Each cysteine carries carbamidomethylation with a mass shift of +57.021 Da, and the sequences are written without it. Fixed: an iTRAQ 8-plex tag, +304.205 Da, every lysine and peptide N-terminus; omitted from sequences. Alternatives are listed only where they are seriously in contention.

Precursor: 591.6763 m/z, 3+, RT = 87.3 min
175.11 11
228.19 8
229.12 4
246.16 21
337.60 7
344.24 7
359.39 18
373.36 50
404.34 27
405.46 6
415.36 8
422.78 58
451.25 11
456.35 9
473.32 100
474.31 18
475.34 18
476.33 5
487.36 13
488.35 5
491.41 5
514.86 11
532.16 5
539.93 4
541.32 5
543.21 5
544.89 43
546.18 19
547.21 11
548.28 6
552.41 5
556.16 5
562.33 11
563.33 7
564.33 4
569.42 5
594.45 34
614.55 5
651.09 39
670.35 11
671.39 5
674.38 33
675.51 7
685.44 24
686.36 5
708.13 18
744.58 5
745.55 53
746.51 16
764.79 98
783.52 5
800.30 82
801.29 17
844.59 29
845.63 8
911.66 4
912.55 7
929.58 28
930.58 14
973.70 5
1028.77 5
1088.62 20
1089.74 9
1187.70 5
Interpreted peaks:
y1	175.11
y2-H2O	228.19
y2	246.16
y3	359.39
b5++	373.36
b1	404.34
b1 isotope	405.46
b6++	422.78
y8-H2O++ or y4-NH3	456.35
y4	473.32
y4 isotope	474.31
b7++	487.36
y9++	514.86
y10-H2O++	541.32
b8++	544.89
y5-NH3	569.42
b9++	594.45
y11++	614.55
b10++	651.09
b4	674.38
b4 isotope	675.51
y6	685.44
y6 isotope	686.36
b11++	708.13
b5	745.55
b5 isotope	746.51
b12++	764.79
b13++	800.30
b6	844.59
b6 isotope	845.63
y8-NH3	912.55
y8	929.58
y8 isotope	930.58
b7	973.70
b8	1088.62
b8 isotope	1089.74
b9	1187.70
Sequences that fit:
1. VAAQAVEDVLNIAR, probability 0.99
Mods: only the fixed ones
Matched intensity: 82%
Protein: NAD kinase 2, mitochondrial (Nadk2, Q1HCL7)
Position in protein: 309-322
Precursor neutral mass: 1772.007 Da

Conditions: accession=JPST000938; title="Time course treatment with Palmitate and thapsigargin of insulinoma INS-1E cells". Biological source: Rattus rattus. Cleavage enzyme: trypsin. The instrument in this experiment was LTQ Orbitrap Velos; ions were fragmented by CID. Low-resolution MS/MS; allow 0.5 m/z on fragment masses.